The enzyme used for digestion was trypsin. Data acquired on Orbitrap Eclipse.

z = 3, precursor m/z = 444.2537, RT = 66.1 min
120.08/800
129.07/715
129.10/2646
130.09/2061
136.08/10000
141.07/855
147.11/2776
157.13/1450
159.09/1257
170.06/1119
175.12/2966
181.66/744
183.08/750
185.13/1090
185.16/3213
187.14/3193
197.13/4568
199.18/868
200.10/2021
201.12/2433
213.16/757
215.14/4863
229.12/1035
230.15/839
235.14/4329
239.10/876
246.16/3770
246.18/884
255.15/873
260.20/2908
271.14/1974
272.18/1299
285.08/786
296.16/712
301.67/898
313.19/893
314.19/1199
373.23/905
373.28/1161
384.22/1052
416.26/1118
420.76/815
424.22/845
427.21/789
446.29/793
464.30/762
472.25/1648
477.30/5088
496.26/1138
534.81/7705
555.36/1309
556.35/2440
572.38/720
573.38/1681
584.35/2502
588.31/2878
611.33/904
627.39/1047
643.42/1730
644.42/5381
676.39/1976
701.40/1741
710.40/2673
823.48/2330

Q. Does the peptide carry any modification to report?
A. None to report.

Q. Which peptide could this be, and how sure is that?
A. YVDLIVRPEAR
Match confidence: firm

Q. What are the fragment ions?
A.
- 136.08: immonium Y
- 175.12: y1
- 235.14: a2
- 246.16: y2
- 420.76: y7++
- 472.25: y4
- 477.30: y8++
- 534.81: y9++
- 584.35: y10++
- 611.33: y5-NH3
- 710.40: y6-NH3
- 823.48: y7-NH3